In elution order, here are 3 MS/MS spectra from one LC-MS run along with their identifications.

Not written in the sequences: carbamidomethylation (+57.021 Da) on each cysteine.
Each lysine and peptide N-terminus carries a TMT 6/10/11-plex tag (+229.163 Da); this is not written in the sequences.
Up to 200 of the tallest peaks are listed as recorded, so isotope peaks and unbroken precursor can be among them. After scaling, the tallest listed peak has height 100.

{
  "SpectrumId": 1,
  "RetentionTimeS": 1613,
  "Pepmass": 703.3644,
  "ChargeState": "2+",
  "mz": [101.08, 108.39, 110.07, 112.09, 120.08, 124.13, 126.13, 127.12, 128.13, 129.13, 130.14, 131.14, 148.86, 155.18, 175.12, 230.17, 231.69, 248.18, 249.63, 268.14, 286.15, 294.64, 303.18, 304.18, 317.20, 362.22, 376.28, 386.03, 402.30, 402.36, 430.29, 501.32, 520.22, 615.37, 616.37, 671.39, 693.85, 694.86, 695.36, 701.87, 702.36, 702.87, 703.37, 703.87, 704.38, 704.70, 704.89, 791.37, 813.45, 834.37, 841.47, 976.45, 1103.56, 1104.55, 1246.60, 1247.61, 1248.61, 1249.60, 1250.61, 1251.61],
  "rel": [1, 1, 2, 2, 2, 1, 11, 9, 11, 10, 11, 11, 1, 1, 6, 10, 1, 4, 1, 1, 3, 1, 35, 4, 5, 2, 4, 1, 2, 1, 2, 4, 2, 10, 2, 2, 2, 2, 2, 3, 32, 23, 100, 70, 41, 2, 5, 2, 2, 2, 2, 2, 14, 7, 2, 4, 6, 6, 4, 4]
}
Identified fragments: p(2+) at 703.37, p(2+) isotope at 703.87, y2 at 303.18, b8 at 1103.56, tag reporter at 126.13, tag reporter at 128.13, tag reporter at 130.14, tag reporter at 131.14, b4 at 615.37, tag reporter at 129.13, cleaved tag at 230.17, tag reporter at 127.12, y1 at 175.12, b1 at 317.20, y2 isotope at 304.18, b3 at 501.32, y2-NH3 at 286.15, b6 at 841.47, b2 at 430.29, p-NH3(2+) at 694.86, y8 at 976.45, b4 isotope at 616.37, y6 at 791.37, imm F at 120.08, a2 at 402.30, p-NH3(2+) isotope at 695.36, imm R-NH3 at 112.09
Peptide candidates:
- SIANPEFDQR: 0.99

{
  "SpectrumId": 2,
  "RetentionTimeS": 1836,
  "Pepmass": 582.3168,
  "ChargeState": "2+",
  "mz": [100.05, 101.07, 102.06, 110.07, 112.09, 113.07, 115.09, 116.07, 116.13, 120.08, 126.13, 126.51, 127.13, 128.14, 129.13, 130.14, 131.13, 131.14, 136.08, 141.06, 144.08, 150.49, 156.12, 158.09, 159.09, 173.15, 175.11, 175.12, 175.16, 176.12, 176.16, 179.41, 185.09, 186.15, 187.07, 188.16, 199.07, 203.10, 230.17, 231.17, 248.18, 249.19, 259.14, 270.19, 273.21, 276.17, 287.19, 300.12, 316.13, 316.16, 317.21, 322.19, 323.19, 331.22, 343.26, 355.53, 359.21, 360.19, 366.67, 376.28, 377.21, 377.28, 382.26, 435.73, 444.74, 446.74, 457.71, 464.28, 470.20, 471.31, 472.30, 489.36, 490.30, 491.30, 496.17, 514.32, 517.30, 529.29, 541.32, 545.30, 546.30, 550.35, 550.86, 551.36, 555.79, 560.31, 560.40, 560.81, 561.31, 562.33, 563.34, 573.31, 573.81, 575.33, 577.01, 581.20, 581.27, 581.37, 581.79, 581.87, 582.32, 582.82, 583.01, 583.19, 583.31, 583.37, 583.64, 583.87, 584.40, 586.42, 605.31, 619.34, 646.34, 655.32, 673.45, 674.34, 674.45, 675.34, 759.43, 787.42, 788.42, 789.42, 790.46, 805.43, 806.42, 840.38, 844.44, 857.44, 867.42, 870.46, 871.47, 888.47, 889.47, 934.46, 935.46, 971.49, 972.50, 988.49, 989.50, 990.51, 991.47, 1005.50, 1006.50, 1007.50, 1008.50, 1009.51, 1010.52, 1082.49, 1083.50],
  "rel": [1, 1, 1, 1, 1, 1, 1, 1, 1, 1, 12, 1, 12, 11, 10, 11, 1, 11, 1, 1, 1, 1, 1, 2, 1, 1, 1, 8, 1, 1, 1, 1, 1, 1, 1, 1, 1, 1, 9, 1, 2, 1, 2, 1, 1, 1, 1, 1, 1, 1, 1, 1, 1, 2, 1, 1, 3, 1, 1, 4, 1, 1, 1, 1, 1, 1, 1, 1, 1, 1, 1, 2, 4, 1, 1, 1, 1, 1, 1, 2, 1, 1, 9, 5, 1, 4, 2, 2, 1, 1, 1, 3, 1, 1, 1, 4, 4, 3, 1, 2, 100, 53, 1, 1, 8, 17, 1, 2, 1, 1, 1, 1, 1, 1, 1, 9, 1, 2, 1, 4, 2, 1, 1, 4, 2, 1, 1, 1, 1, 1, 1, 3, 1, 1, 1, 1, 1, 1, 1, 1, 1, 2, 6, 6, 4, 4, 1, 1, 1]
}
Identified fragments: p(2+) at 582.32, p(2+) isotope at 582.82, tag reporter at 127.13, tag reporter at 126.13, tag reporter at 131.14, tag reporter at 128.14, tag reporter at 130.14, tag reporter at 129.13, cleaved tag at 230.17, b3 at 674.34, y1 at 175.12, b4 at 787.42, y6 at 805.43, y4 at 490.30, b1 at 359.21, b5 at 888.47, p-H2O(2+) at 573.31, b3 isotope at 675.34, y2-NH3 at 259.14, y1-NH3 at 158.09, b4 isotope at 788.42, b2 at 545.30, a1 at 331.22, b5-H2O at 870.46, a3 at 646.34, imm R-NH3 at 112.09, y3-NH3 at 360.19, int TT at 203.10, p-H2O(2+) isotope at 573.81, imm E at 102.06, y2 at 276.17, cleaved tag isotope at 231.17, int WE at 316.13, y5 at 619.34, a4 at 759.43, imm W at 159.09, y1 isotope at 176.12, y4 isotope at 491.30, y3 at 377.21, a2 at 517.30, b2 isotope at 546.30, b5-H2O isotope at 871.47, b4 2nd isotope at 789.42, int TT-H2O at 185.09, y4-H2O at 472.30
Peptide candidates:
- EWEITTR: 0.99

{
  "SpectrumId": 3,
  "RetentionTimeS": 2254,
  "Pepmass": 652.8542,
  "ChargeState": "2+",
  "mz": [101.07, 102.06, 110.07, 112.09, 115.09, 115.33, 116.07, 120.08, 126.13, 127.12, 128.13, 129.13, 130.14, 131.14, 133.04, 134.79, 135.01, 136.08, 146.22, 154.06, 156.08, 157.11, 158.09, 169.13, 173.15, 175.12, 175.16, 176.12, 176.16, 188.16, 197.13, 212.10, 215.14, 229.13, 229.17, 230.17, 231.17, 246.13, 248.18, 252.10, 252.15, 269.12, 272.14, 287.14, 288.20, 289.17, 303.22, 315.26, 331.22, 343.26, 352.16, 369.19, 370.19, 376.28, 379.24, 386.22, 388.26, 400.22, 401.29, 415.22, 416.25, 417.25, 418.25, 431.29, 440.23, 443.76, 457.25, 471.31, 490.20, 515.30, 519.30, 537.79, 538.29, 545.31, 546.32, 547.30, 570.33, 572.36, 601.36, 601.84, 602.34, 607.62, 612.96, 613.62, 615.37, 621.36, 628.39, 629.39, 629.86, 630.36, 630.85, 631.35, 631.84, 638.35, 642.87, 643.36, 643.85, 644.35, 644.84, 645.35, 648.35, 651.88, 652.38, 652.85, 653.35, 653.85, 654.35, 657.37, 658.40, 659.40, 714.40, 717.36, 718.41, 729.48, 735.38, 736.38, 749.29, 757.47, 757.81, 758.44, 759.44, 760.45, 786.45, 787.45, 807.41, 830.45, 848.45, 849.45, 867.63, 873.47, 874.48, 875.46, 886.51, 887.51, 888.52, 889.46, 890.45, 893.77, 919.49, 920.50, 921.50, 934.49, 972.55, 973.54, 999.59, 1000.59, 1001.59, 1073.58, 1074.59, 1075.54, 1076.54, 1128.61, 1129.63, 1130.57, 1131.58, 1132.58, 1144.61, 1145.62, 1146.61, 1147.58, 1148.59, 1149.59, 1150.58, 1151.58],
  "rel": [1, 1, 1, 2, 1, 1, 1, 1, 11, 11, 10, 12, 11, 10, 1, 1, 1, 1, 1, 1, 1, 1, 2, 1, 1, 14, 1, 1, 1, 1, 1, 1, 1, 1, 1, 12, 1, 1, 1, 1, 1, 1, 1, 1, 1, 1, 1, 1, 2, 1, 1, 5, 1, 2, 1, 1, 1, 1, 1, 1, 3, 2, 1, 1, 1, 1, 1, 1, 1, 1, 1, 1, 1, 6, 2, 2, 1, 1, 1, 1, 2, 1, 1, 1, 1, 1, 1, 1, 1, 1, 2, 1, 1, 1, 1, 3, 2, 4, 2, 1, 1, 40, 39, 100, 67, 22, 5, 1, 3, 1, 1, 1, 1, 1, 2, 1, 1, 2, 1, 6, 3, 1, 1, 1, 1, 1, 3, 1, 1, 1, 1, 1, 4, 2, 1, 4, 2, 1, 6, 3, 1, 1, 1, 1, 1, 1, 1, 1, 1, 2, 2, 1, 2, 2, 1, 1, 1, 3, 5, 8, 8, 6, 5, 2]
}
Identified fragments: p(2+) at 652.85, p(2+) isotope at 653.35, p(2+) 2nd isotope at 653.85, y1 at 175.12, cleaved tag at 230.17, tag reporter at 129.13, tag reporter at 130.14, tag reporter at 127.12, tag reporter at 126.13, tag reporter at 131.14, tag reporter at 128.13, b6 at 919.49, y3-NH3 at 369.19, p(2+) 3rd isotope at 654.35, y8 at 889.46, p-NH3(2+) at 644.35, b1 at 416.25, b5 at 848.45, b6 isotope at 920.50, b4 at 735.38, b8 at 1130.57, y1-NH3 at 158.09, imm R-NH3 at 112.09, b2 at 547.30, y6 at 657.37, a1 at 388.26, b5 isotope at 849.45, y3 at 386.22, y3-NH3 isotope at 370.19, y2-NH3 at 272.14, y4 at 457.25, cleaved tag isotope at 231.17, y4(2+) at 229.13, y1 isotope at 176.12, y4-NH3 at 440.23, b4 isotope at 736.38, b4-H2O at 717.36, y5 at 570.33, b5-H2O at 830.45, b6 2nd isotope at 921.50, b3 at 648.35, a2 at 519.30, y1-H2O at 157.11
Peptide candidates:
- WMTSLAPNR: 0.99
Another precursor seems to contribute: TVDLVELER (2+), giving y3 at 417.25, b3 at 545.31, b4 at 658.40, b5 at 757.47, y6 at 758.44, b6 at 886.51, b7 at 999.59

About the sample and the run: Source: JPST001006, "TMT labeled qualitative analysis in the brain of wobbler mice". Taxon: Mus musculus. The sample: material: brain; tmt mix: wobbler and wild type; fraction: 5. The sample was digested using trypsin. Instrument = Q Exactive.